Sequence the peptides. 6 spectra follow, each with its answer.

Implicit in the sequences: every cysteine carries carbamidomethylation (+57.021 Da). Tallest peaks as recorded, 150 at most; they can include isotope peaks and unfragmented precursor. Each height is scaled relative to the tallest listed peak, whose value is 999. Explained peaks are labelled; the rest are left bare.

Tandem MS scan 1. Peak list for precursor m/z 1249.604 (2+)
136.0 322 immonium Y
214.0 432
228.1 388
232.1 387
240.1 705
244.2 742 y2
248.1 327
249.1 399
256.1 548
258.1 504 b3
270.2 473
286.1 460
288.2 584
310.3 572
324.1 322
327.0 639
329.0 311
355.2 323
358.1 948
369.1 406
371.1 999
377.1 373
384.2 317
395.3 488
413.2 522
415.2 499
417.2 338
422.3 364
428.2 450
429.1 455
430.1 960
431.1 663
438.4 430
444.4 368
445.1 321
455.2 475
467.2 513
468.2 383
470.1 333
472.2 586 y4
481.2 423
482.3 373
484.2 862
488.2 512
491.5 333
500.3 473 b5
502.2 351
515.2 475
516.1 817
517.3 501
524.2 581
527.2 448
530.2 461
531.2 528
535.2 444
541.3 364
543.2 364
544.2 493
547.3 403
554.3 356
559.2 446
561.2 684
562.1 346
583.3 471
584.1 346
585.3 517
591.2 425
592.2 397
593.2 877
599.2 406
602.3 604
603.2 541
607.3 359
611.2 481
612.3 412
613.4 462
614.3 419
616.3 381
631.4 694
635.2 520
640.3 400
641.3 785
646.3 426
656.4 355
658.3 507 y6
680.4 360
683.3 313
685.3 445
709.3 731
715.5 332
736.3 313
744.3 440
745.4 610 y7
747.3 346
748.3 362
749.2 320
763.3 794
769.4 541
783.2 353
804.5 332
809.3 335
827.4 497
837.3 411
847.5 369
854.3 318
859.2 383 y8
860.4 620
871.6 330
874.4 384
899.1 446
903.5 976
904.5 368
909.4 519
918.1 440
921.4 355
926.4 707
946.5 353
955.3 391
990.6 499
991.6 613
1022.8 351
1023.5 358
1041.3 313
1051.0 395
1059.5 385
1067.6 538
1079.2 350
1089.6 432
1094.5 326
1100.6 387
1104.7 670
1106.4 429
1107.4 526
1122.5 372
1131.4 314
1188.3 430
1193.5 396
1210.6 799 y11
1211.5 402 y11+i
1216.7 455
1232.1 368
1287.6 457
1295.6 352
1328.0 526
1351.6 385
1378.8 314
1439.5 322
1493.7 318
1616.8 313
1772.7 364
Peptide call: ISGLEEVFGDQISTYNSGEDLPK
P(correct): 90%

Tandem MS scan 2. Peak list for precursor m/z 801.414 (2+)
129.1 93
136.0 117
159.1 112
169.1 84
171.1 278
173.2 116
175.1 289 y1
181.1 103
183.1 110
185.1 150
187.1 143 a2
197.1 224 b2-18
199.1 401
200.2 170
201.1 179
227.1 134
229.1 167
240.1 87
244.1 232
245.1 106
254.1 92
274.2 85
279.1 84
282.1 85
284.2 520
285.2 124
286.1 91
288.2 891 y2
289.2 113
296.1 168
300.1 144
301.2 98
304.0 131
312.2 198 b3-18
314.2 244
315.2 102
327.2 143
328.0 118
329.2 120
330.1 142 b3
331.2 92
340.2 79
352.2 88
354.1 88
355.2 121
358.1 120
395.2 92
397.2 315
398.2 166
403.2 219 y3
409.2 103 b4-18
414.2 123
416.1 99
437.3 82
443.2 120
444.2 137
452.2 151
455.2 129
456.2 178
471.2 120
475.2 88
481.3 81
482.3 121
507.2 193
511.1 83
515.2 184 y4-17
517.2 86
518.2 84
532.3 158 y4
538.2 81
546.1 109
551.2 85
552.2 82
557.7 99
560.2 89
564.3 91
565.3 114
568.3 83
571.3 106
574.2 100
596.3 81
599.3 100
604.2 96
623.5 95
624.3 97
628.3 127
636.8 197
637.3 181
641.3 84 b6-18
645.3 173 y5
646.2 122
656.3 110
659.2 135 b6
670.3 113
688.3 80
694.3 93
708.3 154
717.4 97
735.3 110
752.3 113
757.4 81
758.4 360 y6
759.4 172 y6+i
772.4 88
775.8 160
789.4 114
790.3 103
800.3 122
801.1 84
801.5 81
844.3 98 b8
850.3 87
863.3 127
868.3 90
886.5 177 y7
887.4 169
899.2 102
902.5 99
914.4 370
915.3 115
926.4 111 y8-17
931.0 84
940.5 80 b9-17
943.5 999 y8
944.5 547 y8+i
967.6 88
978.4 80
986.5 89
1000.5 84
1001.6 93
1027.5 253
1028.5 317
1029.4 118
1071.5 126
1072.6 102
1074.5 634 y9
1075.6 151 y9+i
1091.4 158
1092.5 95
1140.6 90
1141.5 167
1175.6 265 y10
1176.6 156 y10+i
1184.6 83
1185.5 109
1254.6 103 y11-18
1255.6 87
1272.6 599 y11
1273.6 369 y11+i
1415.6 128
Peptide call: LTDPTMGQLLEDLR
P(correct): 99%

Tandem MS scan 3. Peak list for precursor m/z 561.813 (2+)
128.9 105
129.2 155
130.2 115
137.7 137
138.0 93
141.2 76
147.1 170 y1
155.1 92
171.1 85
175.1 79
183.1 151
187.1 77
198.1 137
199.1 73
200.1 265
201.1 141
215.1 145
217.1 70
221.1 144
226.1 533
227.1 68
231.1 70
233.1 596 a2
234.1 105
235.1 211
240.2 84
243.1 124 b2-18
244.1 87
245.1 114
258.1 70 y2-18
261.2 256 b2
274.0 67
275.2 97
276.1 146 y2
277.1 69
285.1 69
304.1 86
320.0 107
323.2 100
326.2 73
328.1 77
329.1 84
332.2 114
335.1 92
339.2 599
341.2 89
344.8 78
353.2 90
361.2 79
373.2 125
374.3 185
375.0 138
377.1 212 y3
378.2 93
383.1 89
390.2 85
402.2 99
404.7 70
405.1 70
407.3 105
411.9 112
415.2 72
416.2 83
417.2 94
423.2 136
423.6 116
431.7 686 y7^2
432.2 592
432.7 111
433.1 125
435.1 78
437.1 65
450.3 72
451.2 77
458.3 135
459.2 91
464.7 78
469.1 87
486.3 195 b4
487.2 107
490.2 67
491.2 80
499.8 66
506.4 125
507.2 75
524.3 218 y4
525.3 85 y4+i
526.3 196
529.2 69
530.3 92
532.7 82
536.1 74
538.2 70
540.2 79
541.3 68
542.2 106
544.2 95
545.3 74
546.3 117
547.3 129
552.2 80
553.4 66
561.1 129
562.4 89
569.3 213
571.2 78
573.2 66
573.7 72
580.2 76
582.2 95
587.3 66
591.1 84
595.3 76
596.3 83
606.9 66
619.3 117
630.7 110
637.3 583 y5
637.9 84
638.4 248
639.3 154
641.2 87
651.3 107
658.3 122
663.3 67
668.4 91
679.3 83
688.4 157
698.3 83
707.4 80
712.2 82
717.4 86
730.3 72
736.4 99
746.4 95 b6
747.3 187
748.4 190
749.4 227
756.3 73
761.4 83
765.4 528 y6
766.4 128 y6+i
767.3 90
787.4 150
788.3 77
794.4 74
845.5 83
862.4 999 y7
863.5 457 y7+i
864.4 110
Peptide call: IFPQLFTEK
P(correct): 99%

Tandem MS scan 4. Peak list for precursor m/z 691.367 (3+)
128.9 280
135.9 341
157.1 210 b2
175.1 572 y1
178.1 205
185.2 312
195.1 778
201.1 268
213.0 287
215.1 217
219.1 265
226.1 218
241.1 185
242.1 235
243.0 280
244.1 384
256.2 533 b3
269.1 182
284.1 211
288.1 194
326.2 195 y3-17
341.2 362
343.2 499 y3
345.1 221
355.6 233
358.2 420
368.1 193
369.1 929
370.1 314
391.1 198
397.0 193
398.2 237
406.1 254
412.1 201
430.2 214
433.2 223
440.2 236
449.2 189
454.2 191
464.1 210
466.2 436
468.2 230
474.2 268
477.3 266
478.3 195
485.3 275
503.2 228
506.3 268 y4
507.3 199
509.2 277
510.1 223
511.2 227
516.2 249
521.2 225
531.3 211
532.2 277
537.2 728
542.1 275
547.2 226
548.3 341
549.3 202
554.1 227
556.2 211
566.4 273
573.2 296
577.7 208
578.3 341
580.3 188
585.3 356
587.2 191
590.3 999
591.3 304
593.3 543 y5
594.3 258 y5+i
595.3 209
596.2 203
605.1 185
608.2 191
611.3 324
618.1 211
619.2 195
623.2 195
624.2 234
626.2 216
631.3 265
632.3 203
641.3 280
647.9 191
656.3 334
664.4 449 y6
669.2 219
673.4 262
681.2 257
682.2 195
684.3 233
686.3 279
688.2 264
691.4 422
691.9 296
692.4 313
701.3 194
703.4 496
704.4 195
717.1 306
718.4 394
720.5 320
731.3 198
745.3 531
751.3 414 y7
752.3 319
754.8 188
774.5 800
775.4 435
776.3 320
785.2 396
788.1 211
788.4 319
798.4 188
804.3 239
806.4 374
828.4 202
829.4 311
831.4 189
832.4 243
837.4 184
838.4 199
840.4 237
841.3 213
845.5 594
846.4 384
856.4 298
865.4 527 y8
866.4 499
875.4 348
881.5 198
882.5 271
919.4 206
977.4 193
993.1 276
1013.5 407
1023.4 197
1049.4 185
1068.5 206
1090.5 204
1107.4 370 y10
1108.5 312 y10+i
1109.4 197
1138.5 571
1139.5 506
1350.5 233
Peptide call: GVVIIAAVGNANQNSASYPAR
P(correct): 99%

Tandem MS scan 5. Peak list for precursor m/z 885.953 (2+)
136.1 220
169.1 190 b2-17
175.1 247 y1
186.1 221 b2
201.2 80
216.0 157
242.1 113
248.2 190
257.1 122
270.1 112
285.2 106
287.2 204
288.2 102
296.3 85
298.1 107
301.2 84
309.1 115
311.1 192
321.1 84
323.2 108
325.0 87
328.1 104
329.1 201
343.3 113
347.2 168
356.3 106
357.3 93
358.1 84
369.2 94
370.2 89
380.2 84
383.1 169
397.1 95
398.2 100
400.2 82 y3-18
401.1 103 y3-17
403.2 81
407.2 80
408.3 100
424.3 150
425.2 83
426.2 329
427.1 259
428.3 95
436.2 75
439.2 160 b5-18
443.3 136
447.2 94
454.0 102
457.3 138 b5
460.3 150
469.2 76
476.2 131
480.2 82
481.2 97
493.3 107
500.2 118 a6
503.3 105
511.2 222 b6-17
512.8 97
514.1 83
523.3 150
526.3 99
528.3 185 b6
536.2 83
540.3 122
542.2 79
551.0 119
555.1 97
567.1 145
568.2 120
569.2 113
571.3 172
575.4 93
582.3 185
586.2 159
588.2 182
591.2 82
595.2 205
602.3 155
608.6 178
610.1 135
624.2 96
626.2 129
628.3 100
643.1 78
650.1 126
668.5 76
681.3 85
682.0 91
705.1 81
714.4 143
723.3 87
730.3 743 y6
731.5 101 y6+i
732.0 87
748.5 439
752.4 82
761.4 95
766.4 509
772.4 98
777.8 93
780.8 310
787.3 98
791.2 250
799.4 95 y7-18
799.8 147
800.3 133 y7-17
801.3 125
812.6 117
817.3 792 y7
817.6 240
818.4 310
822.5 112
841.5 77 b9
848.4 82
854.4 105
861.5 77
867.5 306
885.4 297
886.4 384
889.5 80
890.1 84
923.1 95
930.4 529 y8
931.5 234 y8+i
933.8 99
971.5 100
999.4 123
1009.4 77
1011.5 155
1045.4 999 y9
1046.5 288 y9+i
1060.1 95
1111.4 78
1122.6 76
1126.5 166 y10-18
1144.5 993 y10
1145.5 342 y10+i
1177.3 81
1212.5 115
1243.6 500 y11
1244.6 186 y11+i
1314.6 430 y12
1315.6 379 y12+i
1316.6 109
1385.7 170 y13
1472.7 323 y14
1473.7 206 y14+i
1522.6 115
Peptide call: GQISAAVVDISPQSQDR
P(correct): 99%

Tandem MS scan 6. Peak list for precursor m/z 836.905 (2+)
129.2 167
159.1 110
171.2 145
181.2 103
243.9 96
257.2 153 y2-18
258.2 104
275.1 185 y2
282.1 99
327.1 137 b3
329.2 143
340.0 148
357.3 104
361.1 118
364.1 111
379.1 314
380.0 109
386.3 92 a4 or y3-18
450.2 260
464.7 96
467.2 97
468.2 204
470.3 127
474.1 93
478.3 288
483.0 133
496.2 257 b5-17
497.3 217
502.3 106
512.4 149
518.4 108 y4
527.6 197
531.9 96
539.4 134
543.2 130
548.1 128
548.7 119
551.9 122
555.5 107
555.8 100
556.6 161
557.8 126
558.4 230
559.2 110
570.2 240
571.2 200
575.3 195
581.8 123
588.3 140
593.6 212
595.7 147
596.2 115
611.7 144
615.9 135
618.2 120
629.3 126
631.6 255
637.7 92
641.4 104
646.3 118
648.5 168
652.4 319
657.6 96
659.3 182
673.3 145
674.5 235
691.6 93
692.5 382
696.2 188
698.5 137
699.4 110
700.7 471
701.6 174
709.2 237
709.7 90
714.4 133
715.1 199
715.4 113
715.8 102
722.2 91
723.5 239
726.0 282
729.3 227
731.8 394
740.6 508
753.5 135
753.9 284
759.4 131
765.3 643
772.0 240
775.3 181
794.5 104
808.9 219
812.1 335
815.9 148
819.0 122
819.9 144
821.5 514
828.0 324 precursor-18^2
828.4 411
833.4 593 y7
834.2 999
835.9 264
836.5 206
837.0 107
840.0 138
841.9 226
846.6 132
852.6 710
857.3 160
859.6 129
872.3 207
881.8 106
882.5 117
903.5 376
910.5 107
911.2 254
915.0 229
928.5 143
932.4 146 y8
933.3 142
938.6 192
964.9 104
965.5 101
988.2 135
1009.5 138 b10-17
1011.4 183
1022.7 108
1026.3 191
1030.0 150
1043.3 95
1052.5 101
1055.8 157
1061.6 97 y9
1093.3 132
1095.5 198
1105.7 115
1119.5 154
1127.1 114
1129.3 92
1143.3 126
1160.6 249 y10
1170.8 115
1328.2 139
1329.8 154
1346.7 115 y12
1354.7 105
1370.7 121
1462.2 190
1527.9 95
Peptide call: QPTSVVEVGEENEQK
P(correct): 90%

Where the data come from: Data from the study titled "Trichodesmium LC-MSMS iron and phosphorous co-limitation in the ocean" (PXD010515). The specimen is from Trichodesmium erythraeum IMS101. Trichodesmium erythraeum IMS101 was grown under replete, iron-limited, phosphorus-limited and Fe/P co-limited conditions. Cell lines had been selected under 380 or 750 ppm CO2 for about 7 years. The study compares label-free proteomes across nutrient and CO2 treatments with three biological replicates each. Sample details: strain: IMS101. The proteins were cleaved with trypsin. MS used: Orbitrap Fusion. Fragment tolerance: 0.5 m/z.